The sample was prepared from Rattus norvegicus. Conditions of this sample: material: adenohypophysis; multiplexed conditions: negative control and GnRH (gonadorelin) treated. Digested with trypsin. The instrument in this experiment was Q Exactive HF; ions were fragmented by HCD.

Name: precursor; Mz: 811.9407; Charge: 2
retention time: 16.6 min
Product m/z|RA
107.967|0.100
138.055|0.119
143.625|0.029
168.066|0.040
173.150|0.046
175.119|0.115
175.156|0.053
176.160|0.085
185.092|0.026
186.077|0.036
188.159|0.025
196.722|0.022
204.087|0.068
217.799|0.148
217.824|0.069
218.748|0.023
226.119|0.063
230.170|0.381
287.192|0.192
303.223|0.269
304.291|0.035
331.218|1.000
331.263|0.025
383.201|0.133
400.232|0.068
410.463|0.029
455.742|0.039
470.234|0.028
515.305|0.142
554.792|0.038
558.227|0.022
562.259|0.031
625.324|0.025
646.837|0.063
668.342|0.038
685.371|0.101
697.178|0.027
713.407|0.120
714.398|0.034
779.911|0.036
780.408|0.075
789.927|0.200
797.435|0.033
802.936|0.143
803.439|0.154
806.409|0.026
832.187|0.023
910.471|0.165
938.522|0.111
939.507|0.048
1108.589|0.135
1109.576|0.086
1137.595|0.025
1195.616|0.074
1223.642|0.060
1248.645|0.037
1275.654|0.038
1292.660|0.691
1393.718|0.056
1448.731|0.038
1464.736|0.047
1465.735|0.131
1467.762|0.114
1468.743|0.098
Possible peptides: {"[+229.1629]-TPSPTPQPTSPQR": "confident"}
Formula: C67[13C]4H116N19[15N]O23
Bonds covered: 7 of 12
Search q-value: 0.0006
Neutral mass: 1621.867 Da
Ions assigned: 175.119 y1, 185.092 PS internal, 226.119 PQ internal, 230.170 whole tag, 303.223 a1, 331.218 b1, 383.201 y3-NH3, 400.232 y3, 455.742 y8 2+, 470.234 y4-NH3, 515.305 b3, 554.792 y10 2+, 646.837 y12 2+, 668.342 y6-NH3, 685.371 y6, 713.407 b5, 802.936 parent-H2O 2+, 803.439 parent-NH3 2+, 910.471 y8, 938.522 b7, 1108.589 y10, 1195.616 y11, 1223.642 b10, 1275.654 y12-NH3, 1292.660 y12, 1448.731 b12